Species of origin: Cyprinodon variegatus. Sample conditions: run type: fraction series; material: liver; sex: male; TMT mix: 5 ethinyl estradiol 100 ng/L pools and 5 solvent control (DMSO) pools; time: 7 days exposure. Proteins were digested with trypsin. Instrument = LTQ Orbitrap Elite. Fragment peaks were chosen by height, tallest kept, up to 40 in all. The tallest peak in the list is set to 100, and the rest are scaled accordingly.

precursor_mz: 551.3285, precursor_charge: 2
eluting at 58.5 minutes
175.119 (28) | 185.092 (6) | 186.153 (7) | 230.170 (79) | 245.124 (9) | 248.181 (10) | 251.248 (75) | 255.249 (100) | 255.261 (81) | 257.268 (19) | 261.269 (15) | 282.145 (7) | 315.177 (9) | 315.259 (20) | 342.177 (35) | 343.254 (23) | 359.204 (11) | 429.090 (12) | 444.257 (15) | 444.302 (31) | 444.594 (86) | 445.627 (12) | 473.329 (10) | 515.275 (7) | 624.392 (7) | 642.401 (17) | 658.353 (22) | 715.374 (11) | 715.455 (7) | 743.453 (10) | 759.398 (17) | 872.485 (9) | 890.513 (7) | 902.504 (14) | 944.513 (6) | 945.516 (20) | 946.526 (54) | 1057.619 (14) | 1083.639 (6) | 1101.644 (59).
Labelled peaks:
y1+ 175.119
whole tag 230.170
y2-NH3+ 245.124
a1+ 315.259
y3-NH3+ 342.177
b1+ 343.254
y3+ 359.204
b2+ 444.302
b4-H2O+ 624.392
b4+ 642.401
y6+ 658.353
a5+ 715.455
b5+ 743.453
y7+ 759.398
parent+ 1101.644
Potential peptides:
* [TMT6plex]-ITPTTPSR: very strong
Modified residues: a TMT 6/10/11-plex tag on the N-terminus
Formula: C45[13C]4H85N12[15N]O15
Calculated monoisotopic mass: 1100.6393 Da
Explained intensity: 38%
Cleavages seen: 5 of 7
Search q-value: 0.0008
Neutral mass: 1100.642 Da